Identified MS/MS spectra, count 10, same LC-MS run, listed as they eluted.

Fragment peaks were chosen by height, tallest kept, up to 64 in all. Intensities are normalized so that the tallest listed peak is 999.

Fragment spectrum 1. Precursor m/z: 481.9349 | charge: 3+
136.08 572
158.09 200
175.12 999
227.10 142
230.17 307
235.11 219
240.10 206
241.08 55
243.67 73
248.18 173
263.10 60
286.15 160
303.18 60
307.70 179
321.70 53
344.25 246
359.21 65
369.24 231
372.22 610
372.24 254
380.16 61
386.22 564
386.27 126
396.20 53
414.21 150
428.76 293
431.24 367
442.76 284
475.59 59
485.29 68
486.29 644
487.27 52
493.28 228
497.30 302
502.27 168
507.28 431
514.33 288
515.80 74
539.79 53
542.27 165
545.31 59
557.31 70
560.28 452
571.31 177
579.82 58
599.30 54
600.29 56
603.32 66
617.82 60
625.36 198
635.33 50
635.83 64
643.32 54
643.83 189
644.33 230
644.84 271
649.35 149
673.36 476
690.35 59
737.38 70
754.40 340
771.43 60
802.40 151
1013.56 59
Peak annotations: 158.09 y1-NH3, 175.12 y1, 230.17 whole tag, 286.15 y2-NH3, 303.18 y2, 321.70 b3++, 386.22 b4++, 386.27 b1, 414.21 y3-NH3, 431.24 y3, 442.76 b5++, 497.30 b2-NH3, 507.28 b6++, 514.33 b2, 542.27 y4-H2O, 560.28 y4, 571.31 b7++, 625.36 b3-NH3, 673.36 y5, 754.40 b4-NH3, 771.43 b4, 802.40 y6, 1013.56 b6
Proposed sequence: [TMT6plex]-RQQELEQQR
Confidence: 0.99
Calculated mass: 1442.7793 Da
Mass error: +2.5 ppm
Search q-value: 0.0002

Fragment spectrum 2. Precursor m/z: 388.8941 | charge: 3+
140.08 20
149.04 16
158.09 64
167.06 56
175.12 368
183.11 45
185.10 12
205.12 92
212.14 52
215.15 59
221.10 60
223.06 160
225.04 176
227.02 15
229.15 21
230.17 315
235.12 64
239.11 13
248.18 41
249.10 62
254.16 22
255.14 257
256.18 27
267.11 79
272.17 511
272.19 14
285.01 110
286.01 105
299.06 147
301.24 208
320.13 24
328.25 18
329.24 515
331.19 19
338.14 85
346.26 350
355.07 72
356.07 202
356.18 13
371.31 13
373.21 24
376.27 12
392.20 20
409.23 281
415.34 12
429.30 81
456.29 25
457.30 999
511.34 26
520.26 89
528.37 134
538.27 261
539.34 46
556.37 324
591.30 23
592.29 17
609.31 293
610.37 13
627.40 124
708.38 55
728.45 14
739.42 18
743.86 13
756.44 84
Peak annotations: 158.09 y1-NH3, 175.12 y1, 205.12 y3++, 230.17 whole tag, 235.12 int. HP, 239.11 int. EH-CO, 249.10 int. EH-H2O, 254.16 y2-H2O, 255.14 y2-NH3, 267.11 int. EH, 272.17 y2, 301.24 a1, 320.13 int. AEH-H2O, 329.24 b1, 338.14 int. AEH, 392.20 y3-NH3, 409.23 y3, 429.30 a2, 457.30 b2, 520.26 y4-H2O, 528.37 a3, 538.27 y4, 539.34 b3-NH3, 556.37 b3, 591.30 y5-H2O, 592.29 y5-NH3, 609.31 y5, 627.40 b4, 708.38 y6, 728.45 a5, 739.42 b5-NH3, 756.44 b5
Proposed sequence: [TMT6plex]-VQVAEHPR
Confidence: 0.99
Calculated mass: 1163.6614 Da
Mass error: -0.8 ppm
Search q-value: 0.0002

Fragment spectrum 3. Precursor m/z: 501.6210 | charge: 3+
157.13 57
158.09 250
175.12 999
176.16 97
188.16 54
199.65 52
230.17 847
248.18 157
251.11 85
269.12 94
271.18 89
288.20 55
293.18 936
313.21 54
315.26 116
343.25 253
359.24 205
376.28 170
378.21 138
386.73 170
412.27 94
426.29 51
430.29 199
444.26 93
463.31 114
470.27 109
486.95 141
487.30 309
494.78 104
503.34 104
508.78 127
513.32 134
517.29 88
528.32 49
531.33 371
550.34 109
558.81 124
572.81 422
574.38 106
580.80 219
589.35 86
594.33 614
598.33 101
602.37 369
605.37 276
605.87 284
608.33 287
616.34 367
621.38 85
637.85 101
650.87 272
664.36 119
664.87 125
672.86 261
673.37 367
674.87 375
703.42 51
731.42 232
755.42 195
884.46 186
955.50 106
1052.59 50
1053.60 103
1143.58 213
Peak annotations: 158.09 y1-NH3, 175.12 y1, 230.17 whole tag, 271.18 y2-NH3, 288.20 y2, 315.26 a1, 343.25 b1, 359.24 y3, 378.21 y6-NH3++, 386.73 y6++, 412.27 b2-H2O, 430.29 b2, 444.26 b6++, 470.27 y4-NH3, 487.30 y4, 503.34 a3, 508.78 b7++, 513.32 b3-H2O, 531.33 b3, 572.81 b8++, 574.38 a4, 580.80 y10++, 598.33 y5-H2O, 602.37 b4, 608.33 b9++, 616.34 y5, 664.87 b10++, 703.42 a5, 731.42 b5, 755.42 y6-NH3, 884.46 y7-NH3, 955.50 y8-NH3, 1143.58 y10-NH3
Proposed sequence: [TMT6plex]-LSTAEREQALR
Confidence: 0.99
Calculated mass: 1501.8415 Da
Mass error: -0.2 ppm
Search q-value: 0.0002

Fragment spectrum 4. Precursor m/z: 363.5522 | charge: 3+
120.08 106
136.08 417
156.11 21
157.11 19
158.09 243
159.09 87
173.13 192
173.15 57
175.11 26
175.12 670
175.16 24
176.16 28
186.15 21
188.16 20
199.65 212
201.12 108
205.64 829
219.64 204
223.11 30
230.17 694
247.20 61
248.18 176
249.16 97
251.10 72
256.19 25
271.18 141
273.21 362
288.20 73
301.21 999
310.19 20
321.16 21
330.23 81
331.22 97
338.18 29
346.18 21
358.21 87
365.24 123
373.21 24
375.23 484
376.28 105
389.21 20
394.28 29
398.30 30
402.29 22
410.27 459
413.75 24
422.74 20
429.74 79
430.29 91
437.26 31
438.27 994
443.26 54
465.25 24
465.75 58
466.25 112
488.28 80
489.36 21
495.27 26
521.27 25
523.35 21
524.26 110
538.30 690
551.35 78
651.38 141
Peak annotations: 136.08 immonium Y, 157.11 y1-H2O, 158.09 y1-NH3, 173.13 int. SL-CO, 175.12 y1, 201.12 int. SL, 219.64 b2++, 223.11 int. YS-CO, 230.17 whole tag, 251.10 int. YS, 271.18 y2-NH3, 273.21 a1, 288.20 y2, 301.21 b1, 358.21 y3-NH3, 375.23 y3, 410.27 a2, 438.27 b2, 521.27 y4-NH3, 523.35 a3, 538.30 y4, 551.35 b3, 651.38 y5
Proposed sequence: [TMT6plex]-AHLYSLR
Confidence: 0.99
Calculated mass: 1087.6341 Da
Mass error: +0.6 ppm
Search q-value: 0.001

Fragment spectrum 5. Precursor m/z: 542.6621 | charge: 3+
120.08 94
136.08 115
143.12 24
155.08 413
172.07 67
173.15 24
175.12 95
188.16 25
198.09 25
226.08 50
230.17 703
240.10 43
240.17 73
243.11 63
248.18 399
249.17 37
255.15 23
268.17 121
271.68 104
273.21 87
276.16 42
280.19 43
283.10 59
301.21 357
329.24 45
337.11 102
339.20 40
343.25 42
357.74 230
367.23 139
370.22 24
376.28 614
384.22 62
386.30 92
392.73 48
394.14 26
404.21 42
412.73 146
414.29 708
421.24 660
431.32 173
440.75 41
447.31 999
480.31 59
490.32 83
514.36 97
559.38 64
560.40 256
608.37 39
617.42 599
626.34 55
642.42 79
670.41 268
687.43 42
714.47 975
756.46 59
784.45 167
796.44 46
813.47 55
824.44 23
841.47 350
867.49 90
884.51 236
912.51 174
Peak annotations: 155.08 int. PG, 172.07 int. NG, 230.17 whole tag, 243.11 int. QN, 268.17 int. PGI, 273.21 a1, 301.21 b1, 339.20 int. APGI, 357.74 y5++, 376.28 y1, 386.30 a2, 414.29 b2, 447.31 y2, 514.36 a3, 560.40 y3, 617.42 y4, 642.42 a4, 670.41 b4, 714.47 y5, 756.46 a5, 784.45 b5, 813.47 a6, 824.44 b6-NH3, 841.47 b6, 884.51 a7, 912.51 b7
Proposed sequence: [TMT6plex]-ALQQNGAPGIAK[TMT6plex]
Confidence: 0.99
Calculated mass: 1624.9666 Da
Mass error: -1.3 ppm
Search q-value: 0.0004

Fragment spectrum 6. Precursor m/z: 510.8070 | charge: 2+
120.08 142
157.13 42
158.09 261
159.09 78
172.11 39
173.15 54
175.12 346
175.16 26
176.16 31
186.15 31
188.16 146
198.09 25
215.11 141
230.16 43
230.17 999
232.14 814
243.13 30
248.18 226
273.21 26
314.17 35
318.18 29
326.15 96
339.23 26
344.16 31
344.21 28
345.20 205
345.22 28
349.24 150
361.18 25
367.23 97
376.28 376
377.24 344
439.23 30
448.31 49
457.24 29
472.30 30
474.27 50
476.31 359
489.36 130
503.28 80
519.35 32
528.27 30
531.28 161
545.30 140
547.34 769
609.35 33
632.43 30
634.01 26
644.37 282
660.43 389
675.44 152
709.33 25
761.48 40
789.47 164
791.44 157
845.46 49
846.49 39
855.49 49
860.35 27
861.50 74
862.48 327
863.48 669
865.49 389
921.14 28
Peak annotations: 120.08 immonium F, 158.09 y1-NH3, 175.12 y1, 215.11 y2-NH3, 230.17 whole tag, 232.14 y2, 243.13 int. LE, 314.17 int. ALE, 344.16 y3-NH3, 349.24 a1, 361.18 y3, 377.24 b1, 448.31 a2, 457.24 y4-NH3, 474.27 y4, 476.31 b2, 519.35 a3, 528.27 y5-NH3, 545.30 y5, 547.34 b3, 632.43 a4, 644.37 y6, 660.43 b4, 761.48 a5, 789.47 b5, 846.49 b6
Proposed sequence: [TMT6plex]-FVALEGR
Confidence: 0.99
Calculated mass: 1019.5967 Da
Mass error: +2.7 ppm
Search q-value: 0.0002

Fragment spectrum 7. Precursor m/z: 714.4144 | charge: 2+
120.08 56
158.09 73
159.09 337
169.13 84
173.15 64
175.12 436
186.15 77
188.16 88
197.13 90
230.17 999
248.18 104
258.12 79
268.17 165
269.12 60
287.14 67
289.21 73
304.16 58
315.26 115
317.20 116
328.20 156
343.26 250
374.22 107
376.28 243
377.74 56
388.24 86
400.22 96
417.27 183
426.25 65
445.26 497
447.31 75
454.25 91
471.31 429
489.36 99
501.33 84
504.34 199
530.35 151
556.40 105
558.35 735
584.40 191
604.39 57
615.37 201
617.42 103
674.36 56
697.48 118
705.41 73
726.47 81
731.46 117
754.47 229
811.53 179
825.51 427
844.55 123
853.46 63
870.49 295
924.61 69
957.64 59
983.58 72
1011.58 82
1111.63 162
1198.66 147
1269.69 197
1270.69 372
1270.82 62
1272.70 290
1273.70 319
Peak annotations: 158.09 y1-NH3, 159.09 immonium W, 175.12 y1, 230.17 whole tag, 268.17 int. PVA, 287.14 y2-NH3, 289.21 a1, 304.16 y2, 317.20 b1, 374.22 b2, 400.22 y3-NH3, 417.27 a3, 445.26 b3, 454.25 int. PVAW, 530.35 a4, 558.35 b4, 674.36 y5, 705.41 prec-H2O++, 726.47 a6, 754.47 b6, 825.51 b7, 853.46 y7-NH3, 870.49 y7, 983.58 y8, 1011.58 b8, 1111.63 y10
Proposed sequence: [TMT6plex]-SGALPVAWLER
Confidence: 0.99
Calculated mass: 1426.8135 Da
Mass error: +0.5 ppm
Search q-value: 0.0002

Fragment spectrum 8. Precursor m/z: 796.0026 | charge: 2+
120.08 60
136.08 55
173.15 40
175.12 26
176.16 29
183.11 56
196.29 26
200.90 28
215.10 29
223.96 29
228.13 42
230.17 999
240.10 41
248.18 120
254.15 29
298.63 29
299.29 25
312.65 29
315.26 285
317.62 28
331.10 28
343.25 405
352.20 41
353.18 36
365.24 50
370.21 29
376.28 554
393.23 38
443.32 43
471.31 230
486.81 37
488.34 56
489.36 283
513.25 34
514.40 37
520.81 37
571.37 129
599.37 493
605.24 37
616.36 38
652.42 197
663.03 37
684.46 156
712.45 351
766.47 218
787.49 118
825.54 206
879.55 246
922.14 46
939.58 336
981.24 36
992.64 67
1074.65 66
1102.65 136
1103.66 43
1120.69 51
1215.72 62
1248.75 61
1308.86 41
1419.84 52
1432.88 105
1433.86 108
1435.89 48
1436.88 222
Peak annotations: 136.08 immonium Y, 228.13 int. LN, 230.17 whole tag, 315.26 a1, 343.25 b1, 370.21 int. QQI, 376.28 y1, 443.32 a2, 471.31 b2, 489.36 y2, 571.37 a3, 599.37 b3, 616.36 y8-NH3++, 652.42 y3, 684.46 a4, 712.45 b4, 766.47 y4, 787.49 prec-NH3++, 825.54 b5, 879.55 y5, 939.58 b6, 992.64 y6, 1074.65 a7, 1102.65 b7, 1103.66 y7-NH3, 1120.69 y7, 1215.72 b8, 1248.75 y8
Proposed sequence: [TMT6plex]-IQQILNYIK[TMT6plex]
Confidence: 0.99
Calculated mass: 1589.9911 Da
Mass error: -0.3 ppm
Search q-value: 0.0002

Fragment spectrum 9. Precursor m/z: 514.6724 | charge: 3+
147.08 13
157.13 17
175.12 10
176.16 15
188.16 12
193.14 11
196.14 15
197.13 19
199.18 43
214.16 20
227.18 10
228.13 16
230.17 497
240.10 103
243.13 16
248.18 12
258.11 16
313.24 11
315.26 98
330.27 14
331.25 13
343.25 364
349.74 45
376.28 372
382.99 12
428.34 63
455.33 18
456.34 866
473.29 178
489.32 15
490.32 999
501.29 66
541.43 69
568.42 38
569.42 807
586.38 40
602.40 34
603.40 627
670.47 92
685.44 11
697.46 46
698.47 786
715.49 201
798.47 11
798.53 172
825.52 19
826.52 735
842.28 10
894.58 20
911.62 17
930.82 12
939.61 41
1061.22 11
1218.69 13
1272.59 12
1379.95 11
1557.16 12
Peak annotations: 199.18 int. LL-CO, 227.18 int. LL, 228.13 int. LN, 230.17 whole tag, 240.10 int. EQ-H2O, 243.13 int. LE, 258.11 int. EQ, 315.26 a1, 343.25 b1, 376.28 y1, 428.34 a2, 456.34 b2, 473.29 y2-NH3, 490.32 y2, 541.43 a3, 569.42 b3, 586.38 y3-NH3, 603.40 y3, 670.47 a4, 698.47 b4, 798.53 a5, 826.52 b5, 911.62 a6, 939.61 b6
Proposed sequence: [TMT6plex]-LLLEQILNK[TMT6plex]
Confidence: 0.99
Calculated mass: 1540.9958 Da
Mass error: -0.3 ppm
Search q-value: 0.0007

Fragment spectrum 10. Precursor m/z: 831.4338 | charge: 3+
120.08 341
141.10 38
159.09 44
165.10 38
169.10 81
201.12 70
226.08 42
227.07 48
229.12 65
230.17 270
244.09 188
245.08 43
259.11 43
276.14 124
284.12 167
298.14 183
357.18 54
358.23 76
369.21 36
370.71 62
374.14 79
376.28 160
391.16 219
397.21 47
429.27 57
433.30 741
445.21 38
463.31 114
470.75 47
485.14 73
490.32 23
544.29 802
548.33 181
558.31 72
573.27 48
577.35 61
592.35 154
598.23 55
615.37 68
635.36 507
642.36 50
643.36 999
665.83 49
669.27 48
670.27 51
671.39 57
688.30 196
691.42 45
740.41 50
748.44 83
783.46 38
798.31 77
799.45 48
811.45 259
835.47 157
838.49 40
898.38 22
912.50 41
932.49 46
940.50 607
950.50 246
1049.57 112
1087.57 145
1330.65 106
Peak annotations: 120.08 immonium F, 141.10 int. PA-CO, 169.10 int. PA, 201.12 int. SL, 229.12 int. DL, 230.17 whole tag, 244.09 int. QD, 276.14 int. FQ, 298.14 int. PAE, 357.18 int. QDL, 358.23 b1, 376.28 y1, 391.16 int. FQD, 397.21 int. VPAE, 429.27 b2, 433.30 y2, 445.21 int. PAEF, 544.29 b3, 548.33 y3, 573.27 int. PAEFQ, 615.37 a4, 635.36 y4, 643.36 b4, 688.30 int. PAEFQD, 740.41 b5, 748.44 y5, 783.46 a6, 811.45 b6, 835.47 y6, 912.50 a7, 932.49 y7-H2O, 940.50 b7, 950.50 y7, 1049.57 y8, 1087.57 b8, 1330.65 b10
Proposed sequence: [TMT6plex]-QADVPAEFQDLVDSLSDGK[TMT6plex]
Confidence: 0.99
Calculated mass: 2491.2848 Da
Mass error: -2.1 ppm
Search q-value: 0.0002

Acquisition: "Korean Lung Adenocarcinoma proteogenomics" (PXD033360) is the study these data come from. The sample originates from Homo sapiens. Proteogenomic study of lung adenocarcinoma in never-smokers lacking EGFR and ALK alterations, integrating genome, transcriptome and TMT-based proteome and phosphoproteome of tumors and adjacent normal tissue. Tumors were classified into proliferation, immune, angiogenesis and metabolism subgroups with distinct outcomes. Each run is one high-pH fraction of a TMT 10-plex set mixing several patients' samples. Sample details: material: lung tissue; clinical group: never-smoker lung adenocarcinoma without EGFR or ALK alteration; extract: tryptic peptides, high-pH reversed-phase fraction, global proteome; fraction: 9. For digestion, trypsin was used. The instrument was Q Exactive, and the fragmentation method was HCD.